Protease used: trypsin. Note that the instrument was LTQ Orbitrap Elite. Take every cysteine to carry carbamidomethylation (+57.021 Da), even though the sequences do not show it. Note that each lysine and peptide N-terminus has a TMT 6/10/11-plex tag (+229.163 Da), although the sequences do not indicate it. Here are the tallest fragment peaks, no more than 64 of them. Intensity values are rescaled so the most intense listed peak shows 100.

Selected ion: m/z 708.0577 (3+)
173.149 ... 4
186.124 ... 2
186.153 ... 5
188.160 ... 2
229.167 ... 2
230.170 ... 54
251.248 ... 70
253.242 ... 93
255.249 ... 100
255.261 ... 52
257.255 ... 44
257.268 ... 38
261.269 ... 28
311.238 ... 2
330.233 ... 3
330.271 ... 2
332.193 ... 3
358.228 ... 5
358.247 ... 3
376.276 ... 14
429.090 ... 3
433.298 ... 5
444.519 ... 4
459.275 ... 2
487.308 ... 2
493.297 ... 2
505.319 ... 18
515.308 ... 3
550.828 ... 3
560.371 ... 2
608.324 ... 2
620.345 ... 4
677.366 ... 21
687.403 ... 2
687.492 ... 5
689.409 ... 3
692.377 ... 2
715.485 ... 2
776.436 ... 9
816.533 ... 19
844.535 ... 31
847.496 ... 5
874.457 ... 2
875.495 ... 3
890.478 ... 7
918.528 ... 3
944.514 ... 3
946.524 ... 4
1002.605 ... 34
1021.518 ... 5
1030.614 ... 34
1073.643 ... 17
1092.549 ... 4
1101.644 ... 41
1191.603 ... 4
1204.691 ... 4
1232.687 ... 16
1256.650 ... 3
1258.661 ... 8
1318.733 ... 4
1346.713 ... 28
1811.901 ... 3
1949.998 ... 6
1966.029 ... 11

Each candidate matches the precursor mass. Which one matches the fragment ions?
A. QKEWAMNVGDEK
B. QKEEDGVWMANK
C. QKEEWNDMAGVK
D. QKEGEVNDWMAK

(A)
Per candidate, the matched b and y ions number 15 for A, 5 for B, 5 for C and 7 for D.

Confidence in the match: firm
Annotated peaks: [(230.170, "intact tag"), (330.233, "a1"), (358.228, "b1"), (358.247, "b2²⁺"), (376.276, "y1"), (487.308, "y2-H2O"), (505.319, "y2"), (620.345, "y3"), (677.366, "y4"), (687.492, "a2"), (715.485, "b2"), (776.436, "y5"), (816.533, "a3"), (844.535, "b3"), (874.457, "y11-NH3²⁺"), (890.478, "y6"), (1021.518, "y7"), (1030.614, "b4"), (1073.643, "a5"), (1092.549, "y8"), (1101.644, "b5"), (1204.691, "a6"), (1232.687, "b6")]